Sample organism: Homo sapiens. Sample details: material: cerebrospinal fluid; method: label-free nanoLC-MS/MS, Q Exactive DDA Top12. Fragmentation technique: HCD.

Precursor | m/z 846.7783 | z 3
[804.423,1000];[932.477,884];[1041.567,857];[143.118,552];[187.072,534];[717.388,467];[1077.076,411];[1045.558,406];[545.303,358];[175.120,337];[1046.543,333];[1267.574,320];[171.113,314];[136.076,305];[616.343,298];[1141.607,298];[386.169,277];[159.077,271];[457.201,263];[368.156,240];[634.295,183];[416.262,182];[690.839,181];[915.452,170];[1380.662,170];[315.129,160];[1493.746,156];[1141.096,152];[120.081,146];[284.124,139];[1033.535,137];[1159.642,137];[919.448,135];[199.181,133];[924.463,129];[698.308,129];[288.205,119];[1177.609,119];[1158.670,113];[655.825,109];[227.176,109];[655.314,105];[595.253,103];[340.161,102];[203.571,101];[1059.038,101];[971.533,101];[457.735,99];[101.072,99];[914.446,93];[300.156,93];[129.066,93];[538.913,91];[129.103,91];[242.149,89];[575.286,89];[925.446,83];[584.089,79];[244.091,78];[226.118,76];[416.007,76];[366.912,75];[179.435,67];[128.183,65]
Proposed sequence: DAAGAAPGEREELLLLQSTAEQLR (0.99)
Modified residues: none | Chemical formula: C107H180N32O39 | Calculated mass: 2537.3085 Da | Precursor error: +1.8 ppm | Explained intensity: 72% | Bonds covered: 16 of 23 | Protein: Neuronal pentraxin receptor (NPTXR, O95502) | Location: 111-134
Assigned peaks: 804.423 y7 | 932.477 y8 | 1041.567 y18^2+ | 187.072 b2 | 717.388 y6 | 1077.076 y19^2+ | 1045.558 y9 | 545.303 y4 | 175.120 y1 | 1267.574 b13 | 616.343 y5 | 1141.607 y10-17 | 386.169 b5 | 159.077 a2 | 457.201 b6 | 368.156 b5-18 | 634.295 b13^2+ | 416.262 y3 | 690.839 b14^2+ | 915.452 y8-17 | 1380.662 b14 | 315.129 b4 | 1493.746 b15 | 1141.096 y21^2+ | 284.124 internal PGE | 199.181 internal LL-28 | 698.308 internal PGEREE | 288.205 y2 | 1158.670 y10 | 227.176 internal LL | 457.735 y8-18^2+ | 101.072 immonium Q | 300.156 y5-17^2+ | 129.066 internal AG | 242.149 internal LQ | 226.118 internal APG